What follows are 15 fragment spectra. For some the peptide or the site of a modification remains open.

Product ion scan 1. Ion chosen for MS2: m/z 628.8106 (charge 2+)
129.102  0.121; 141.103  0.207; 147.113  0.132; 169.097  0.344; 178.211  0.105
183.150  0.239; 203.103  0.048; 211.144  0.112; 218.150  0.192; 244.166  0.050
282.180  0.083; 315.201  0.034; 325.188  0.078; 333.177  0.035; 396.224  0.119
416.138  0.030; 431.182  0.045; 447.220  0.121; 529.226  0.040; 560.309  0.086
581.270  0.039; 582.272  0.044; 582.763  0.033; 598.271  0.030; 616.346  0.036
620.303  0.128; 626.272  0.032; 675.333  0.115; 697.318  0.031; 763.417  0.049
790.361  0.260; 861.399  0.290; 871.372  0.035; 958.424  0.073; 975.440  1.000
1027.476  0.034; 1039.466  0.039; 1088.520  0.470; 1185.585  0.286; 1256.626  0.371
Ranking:
1) APINAN[Deamidated]DINDAK (secure, 99%)
PTMs: deamidation on N6; Theoretical neutral mass: 1255.6044 Da
Ions assigned: 147.113 y1, 218.150 y2, 333.177 y3, 447.220 y4, 560.309 y5, 675.333 y6, 790.361 y7, 861.399 y8, 975.440 y9, 1088.520 y10, 1185.585 y11, 169.097 b2, 282.180 b3, 396.224 b4, 697.318 b7, 1039.466 b10, 129.102 y1-18, 958.424 y9-17, 141.103 a2, 620.303 p-17^2, 183.150 int(PI-28), 211.144 int(PI), 325.188 int(PIN)

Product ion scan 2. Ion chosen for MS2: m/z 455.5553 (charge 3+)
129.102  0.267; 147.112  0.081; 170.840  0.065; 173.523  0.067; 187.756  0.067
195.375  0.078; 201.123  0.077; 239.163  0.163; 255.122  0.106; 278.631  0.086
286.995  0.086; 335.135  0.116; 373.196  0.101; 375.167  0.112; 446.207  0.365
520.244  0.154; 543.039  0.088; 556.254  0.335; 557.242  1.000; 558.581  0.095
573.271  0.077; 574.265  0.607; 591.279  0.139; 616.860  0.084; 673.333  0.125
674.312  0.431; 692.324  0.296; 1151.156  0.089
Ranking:
1) KFEDATVQAD[Dehydrated]MK (probable, 85%)
PTMs: dehydration on D10; Theoretical neutral mass: 1363.6442 Da
Ions assigned: 147.112 y1, 375.167 y3, 446.207 y4, 574.265 y5, 673.333 y6, 520.244 b4, 591.279 b5, 692.324 b6, 129.102 y1-18, 556.254 y5-18, 557.242 y5-17, 278.631 y5-18^2, 573.271 b5-18, 674.312 b6-18, 201.123 int(TV)

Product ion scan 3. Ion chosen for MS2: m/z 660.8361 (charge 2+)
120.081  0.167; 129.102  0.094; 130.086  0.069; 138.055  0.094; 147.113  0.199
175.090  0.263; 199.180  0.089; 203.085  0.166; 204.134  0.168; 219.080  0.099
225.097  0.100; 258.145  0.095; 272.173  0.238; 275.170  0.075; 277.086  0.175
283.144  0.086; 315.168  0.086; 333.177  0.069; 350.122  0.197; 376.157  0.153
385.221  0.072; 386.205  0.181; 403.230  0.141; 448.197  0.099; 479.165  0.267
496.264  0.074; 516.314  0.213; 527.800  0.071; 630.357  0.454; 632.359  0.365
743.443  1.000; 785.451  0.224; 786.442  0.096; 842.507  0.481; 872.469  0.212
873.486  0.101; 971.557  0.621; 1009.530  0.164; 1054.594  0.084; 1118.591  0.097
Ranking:
1) MAM[Oxidation]EVLNLQQK (secure, 98%)
PTMs: oxidation on M3; Theoretical neutral mass: 1319.6577 Da; Species: Spodoptera frugiperda
Ions assigned: 147.113 y1, 275.170 y2, 403.230 y3, 516.314 y4, 630.357 y5, 743.443 y6, 842.507 y7, 971.557 y8, 1118.591 y9, 203.085 b2, 350.122 b3, 479.165 b4, 129.102 y1-18, 130.086 y1-17, 258.145 y2-17, 385.221 y3-18, 386.205 y3-17, 1054.594 y9-64, 175.090 a2, 219.080 int(AM[Oxidation]), 277.086 int(M[Oxidation]E), 376.157 int(M[Oxidation]EV)

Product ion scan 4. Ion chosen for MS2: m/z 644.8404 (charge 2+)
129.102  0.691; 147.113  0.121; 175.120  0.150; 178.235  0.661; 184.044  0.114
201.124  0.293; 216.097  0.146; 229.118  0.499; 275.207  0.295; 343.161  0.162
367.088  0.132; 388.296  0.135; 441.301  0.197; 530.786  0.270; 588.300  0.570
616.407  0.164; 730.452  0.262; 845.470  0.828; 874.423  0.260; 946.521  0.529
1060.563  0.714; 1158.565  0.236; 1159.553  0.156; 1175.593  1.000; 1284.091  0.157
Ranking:
1) IDNTDNVEIKK (favoured, 70%)
2) IDNTDNVELKK (outside chance, 30%)
Leucine and isoleucine cannot be told apart here.
Ions assigned under the best match: 147.113 y1, 275.207 y2, 388.296 y3, 616.407 y5, 730.452 y6, 845.470 y7, 946.521 y8, 1060.563 y9, 530.786 y9^2, 1175.593 y10, 588.300 y10^2, 229.118 b2, 343.161 b3, 129.102 y1-18, 1158.565 y10-17, 201.124 a2, 216.097 int(NT)

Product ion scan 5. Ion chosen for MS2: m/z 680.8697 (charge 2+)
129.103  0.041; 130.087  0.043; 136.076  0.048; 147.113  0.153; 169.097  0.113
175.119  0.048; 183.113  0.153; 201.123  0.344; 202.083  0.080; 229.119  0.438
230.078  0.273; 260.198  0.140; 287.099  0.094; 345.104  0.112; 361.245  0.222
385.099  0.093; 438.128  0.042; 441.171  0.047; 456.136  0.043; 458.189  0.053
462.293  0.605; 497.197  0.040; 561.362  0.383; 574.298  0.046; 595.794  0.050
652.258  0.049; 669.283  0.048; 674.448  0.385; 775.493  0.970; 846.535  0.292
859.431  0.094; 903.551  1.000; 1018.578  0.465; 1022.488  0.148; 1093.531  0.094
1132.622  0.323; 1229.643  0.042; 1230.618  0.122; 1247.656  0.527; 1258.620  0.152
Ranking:
1) LDNN[Deamidated]GATLVTTLK (secure, 99%)
PTMs: deamidation on N4; Theoretical neutral mass: 1359.7246 Da
Ions assigned: 147.113 y1, 260.198 y2, 361.245 y3, 462.293 y4, 561.362 y5, 674.448 y6, 775.493 y7, 846.535 y8, 903.551 y9, 1018.578 y10, 1132.622 y11, 1247.656 y12, 229.119 b2, 458.189 b4, 129.103 y1-18, 130.087 y1-17, 1229.643 y12-18, 1230.618 y12-17, 497.197 b5-18, 669.283 b7-18, 201.123 a2, 202.083 int(DN-28), 230.078 int(DN), 287.099 int(NN[Deamidated]G), 345.104 int(DNN[Deamidated])

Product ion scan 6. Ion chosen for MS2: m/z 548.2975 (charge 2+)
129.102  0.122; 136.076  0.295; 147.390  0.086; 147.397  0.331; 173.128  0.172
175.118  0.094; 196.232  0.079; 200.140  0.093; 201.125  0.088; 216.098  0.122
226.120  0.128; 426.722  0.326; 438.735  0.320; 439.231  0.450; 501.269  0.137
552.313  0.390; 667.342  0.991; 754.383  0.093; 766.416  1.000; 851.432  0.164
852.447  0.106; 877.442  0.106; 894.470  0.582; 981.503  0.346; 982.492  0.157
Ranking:
1) LSQVDIYTR via the M+1 peak (secure, 99%)
PTMs: none; Theoretical neutral mass: 1093.5768 Da
Ions assigned: 175.118 y1, 439.231 y3, 552.313 y4, 667.342 y5, 766.416 y6, 894.470 y7, 981.503 y8, 201.125 b2, 877.442 y7-17, 438.735 y7-18^2, 173.128 a2, 216.098 int(SQ), 136.076 immonium Y

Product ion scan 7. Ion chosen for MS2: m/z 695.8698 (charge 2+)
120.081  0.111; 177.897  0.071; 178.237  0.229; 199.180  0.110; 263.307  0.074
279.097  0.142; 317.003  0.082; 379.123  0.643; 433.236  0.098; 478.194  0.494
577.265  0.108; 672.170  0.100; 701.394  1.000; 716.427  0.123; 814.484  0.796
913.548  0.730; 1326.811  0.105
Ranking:
1) [Carbamyl]-GYDVVLGVQEIR (uncertain, 40%)
Ions assigned: 701.394 y6, 814.484 y7, 913.548 y8, 379.123 b3, 478.194 b4, 577.265 b5, 279.097 int(YD)

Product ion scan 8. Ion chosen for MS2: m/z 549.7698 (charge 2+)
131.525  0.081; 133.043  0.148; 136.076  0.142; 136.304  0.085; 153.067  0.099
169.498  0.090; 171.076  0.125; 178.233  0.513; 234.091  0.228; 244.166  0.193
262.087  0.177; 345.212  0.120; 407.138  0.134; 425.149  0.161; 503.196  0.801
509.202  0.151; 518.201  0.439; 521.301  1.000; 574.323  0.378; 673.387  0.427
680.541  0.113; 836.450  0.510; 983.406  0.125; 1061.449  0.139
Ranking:
1) C[Carbamidomethyl]TYVTQTPK via the M+1 peak (secure, 99%)
PTMs: carbamidomethylation on C1; Theoretical neutral mass: 1096.5223 Da; Species: Trichoplusia ni
Ions assigned: 244.166 y2, 345.212 y3, 574.323 y5, 673.387 y6, 836.450 y7, 262.087 b2, 425.149 b3, 407.138 b3-18, 133.043 a1, 234.091 a2, 136.076 immonium Y

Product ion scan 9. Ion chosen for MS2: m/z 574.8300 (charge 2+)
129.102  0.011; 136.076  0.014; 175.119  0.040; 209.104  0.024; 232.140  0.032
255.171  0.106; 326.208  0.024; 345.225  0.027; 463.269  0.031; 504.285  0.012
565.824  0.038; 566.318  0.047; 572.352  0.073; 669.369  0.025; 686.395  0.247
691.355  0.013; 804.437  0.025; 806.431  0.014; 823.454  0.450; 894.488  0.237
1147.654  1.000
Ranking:
1) [Formyl]-ILAHNNLIGR (probable, 90%)
PTMs: formylation on the N-terminus; Theoretical neutral mass: 1147.6462 Da
Ions assigned: 175.119 y1, 232.140 y2, 345.225 y3, 572.352 y5, 686.395 y6, 823.454 y7, 894.488 y8, 255.171 b2, 326.208 b3, 463.269 b4, 691.355 b6, 804.437 b7, 669.369 y6-17, 806.431 y7-17, 565.824 p-18^2, 566.318 p-17^2, 209.104 int(AH)

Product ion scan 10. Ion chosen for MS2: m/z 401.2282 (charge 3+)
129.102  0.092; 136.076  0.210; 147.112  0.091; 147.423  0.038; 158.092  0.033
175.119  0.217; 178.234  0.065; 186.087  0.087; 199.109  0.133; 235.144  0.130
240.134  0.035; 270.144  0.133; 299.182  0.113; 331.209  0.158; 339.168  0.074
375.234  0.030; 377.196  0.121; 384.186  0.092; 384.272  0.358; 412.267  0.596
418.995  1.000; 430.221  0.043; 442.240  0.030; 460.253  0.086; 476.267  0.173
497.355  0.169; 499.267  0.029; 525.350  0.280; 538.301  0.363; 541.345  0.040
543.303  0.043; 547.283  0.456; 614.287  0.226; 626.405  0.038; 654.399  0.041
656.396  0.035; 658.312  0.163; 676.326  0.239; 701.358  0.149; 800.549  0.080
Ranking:
1) RAAILESEGVR via the M+1 peak (secure, 99%)
PTMs: none; Theoretical neutral mass: 1199.6622 Da
Ions assigned: 175.119 y1, 331.209 y3, 460.253 y4, 547.283 y5, 676.326 y6, 299.182 b3, 412.267 b4, 525.350 b5, 654.399 b6, 158.092 y1-17, 442.240 y4-18, 658.312 y6-18, 384.272 a4, 497.355 a5

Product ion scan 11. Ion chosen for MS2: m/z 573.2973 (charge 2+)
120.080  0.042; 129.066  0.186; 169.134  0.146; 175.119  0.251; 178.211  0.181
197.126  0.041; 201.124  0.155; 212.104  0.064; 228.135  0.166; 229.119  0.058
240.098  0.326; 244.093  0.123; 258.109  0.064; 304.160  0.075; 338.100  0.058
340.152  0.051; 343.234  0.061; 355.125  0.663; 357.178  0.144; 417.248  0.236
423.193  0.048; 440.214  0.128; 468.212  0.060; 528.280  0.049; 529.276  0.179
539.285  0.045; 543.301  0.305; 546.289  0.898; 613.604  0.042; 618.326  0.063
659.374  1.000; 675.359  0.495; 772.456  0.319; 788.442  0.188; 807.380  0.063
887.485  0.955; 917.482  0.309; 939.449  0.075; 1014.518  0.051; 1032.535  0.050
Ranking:
1) EQDLLELER via the M+1 peak (probable, 90%)
PTMs: none; Theoretical neutral mass: 1143.5772 Da
Ions assigned: 175.119 y1, 304.160 y2, 417.248 y3, 546.289 y4, 659.374 y5, 772.456 y6, 887.485 y7, 258.109 b2, 528.280 y4-18, 240.098 b2-18, 355.125 b3-18, 468.212 b4-18, 201.124 int(DL-28), 229.119 int(DL), 244.093 int(QD), 357.178 int(QDL)

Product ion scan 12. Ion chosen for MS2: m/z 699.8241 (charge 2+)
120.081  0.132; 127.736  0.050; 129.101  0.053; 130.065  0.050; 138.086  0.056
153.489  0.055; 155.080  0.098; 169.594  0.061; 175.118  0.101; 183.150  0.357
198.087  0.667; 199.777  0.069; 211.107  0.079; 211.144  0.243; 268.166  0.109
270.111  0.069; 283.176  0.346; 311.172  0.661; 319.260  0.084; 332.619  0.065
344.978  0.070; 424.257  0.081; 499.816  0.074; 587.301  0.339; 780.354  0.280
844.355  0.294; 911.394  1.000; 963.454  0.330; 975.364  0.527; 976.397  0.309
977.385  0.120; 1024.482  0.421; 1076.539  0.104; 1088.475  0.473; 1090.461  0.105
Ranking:
1) [Carbamyl]-GPLLMEM[Oxidation]ETYR (probable, 85%)
PTMs: carbamylation on the N-terminus and oxidation on M7; Theoretical neutral mass: 1397.6319 Da; Species: Trichoplusia ni
Ions assigned: 175.118 y1, 844.355 y6, 1088.475 y8, 198.087 b2, 311.172 b3, 424.257 b4, 780.354 y6-64, 911.394 y7-64, 1024.482 y8-64, 283.176 a3

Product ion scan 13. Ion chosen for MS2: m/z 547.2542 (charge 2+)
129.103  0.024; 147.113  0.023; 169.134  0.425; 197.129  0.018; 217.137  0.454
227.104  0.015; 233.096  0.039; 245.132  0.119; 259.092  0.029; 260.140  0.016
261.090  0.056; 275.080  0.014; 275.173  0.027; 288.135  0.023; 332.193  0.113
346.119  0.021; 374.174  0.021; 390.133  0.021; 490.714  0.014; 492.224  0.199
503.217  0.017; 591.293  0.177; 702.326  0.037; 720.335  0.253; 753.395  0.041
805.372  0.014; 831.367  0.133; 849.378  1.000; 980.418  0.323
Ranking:
1) LMEEVC[Carbamidomethyl]GGAK (secure, 99%)
PTMs: carbamidomethylation on C6; Theoretical neutral mass: 1092.4944 Da
Ions assigned: 147.113 y1, 275.173 y3, 332.193 y4, 492.224 y5, 591.293 y6, 720.335 y7, 849.378 y8, 980.418 y9, 490.714 y9^2, 245.132 b2, 374.174 b3, 503.217 b4, 129.103 y1-18, 702.326 y7-18, 831.367 y8-18, 217.137 a2, 233.096 int(ME-28), 259.092 int(EE), 261.090 int(ME), 275.080 int(C[Carbamidomethyl]GG), 346.119 int(C[Carbamidomethyl]GGA), 390.133 int(MEE)

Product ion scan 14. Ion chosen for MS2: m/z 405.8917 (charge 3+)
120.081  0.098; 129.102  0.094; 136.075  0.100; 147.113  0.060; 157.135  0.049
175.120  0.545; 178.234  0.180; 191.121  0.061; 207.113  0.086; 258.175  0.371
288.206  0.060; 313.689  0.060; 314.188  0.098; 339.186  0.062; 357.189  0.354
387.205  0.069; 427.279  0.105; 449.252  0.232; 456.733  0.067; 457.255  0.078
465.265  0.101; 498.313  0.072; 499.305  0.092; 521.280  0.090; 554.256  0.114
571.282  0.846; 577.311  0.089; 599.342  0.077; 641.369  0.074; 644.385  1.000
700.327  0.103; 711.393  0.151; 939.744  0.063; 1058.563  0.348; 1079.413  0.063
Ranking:
1) REAVDEALRR via the M+1 peak (secure, 99%)
PTMs: none; Theoretical neutral mass: 1213.6527 Da; Species: Trichoplusia ni
Ions assigned: 175.120 y1, 258.175 y4^2, 644.385 y5, 465.265 y8^2, 1058.563 y9, 357.189 b3, 571.282 b5, 700.327 b6, 427.279 y3-17, 498.313 y4-17, 313.689 y5-18^2, 554.256 b5-17, 314.188 y5-18^2 13C

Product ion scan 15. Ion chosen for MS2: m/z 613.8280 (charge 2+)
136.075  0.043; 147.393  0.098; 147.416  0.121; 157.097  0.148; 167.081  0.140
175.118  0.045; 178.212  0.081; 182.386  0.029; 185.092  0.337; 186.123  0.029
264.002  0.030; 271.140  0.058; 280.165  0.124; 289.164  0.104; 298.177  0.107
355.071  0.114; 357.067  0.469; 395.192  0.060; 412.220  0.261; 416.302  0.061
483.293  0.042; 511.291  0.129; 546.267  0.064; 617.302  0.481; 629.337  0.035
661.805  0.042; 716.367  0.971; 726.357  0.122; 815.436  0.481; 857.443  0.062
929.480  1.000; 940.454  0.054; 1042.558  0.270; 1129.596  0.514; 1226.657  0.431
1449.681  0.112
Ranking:
1) PSINVVAQENR (secure, 99%)
PTMs: none; Theoretical neutral mass: 1225.6415 Da; Species: Trichoplusia ni
Ions assigned: 175.118 y1, 289.164 y2, 546.267 y4, 617.302 y5, 716.367 y6, 815.436 y7, 929.480 y8, 1042.558 y9, 1129.596 y10, 185.092 b2, 298.177 b3, 412.220 b4, 511.291 b5, 167.081 b2-18, 280.165 b3-18, 395.192 b4-17, 157.097 a2, 483.293 a5, 1226.657 p

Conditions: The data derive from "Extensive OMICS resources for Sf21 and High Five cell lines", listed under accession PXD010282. The study covers Spodoptera frugiperda and Trichoplusia ni. The protein sample was treated with trypsin for digestion. These are deconvoluted peaks, so an ion of higher charge, the precursor included, can appear at its 1+ m/z.